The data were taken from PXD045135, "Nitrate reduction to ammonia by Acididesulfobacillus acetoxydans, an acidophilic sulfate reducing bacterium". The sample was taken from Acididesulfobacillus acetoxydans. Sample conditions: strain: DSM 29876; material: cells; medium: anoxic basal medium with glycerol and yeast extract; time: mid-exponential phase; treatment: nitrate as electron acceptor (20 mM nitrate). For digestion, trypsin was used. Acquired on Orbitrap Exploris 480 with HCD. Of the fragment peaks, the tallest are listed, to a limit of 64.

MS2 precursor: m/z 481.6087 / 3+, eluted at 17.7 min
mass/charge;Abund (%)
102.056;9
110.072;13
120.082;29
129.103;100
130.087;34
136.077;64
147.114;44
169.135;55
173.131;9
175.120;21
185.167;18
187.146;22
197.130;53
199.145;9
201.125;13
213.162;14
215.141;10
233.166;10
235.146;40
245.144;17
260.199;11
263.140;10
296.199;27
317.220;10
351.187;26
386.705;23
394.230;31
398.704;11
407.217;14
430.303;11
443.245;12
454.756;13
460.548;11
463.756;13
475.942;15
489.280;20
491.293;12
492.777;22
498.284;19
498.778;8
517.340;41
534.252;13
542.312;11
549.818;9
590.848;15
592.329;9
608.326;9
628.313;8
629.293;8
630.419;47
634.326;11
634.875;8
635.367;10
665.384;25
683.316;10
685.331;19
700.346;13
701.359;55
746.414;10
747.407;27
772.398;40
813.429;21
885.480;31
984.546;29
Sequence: VYPVVIAPDAKDR, 99%
Mods: none | Formula: C66H107N17O19 | Theoretical neutral mass: 1441.7929 Da | Explained intensity: 36% | Backbone bonds with an ion: 8 of 12 | Species: Acididesulfobacillus acetoxydans | Measured neutral mass: 1441.804 Da
Assigned peaks: y1 +R (175.120) | y4 +AKD (489.280) | y4(2+) (245.144) | y6 +PD (701.359) | y6(2+) (351.187) | y7 +A (772.398) | y7(2+) (386.705) | y8 +I (885.480) | y8(2+) (443.245) | y9 +V (984.546) | y9(2+) (492.777) | y10(2+) +V (542.312) | y11(2+) +P (590.848) | y11(3+) (394.230) | b2 +VY (263.140) | a2 (235.146) | int(PVV) (296.199) | Y immonium (136.077)
Likely co-fragmented peptide: IDRENGKISLGLK/3 at m/z 481.62, with y1 (147.114) | y2 (260.199) | y3 (317.220) | y4 (430.303) | y5 (517.340) | y6 (630.419) | b6 (685.331) | b7 (813.429)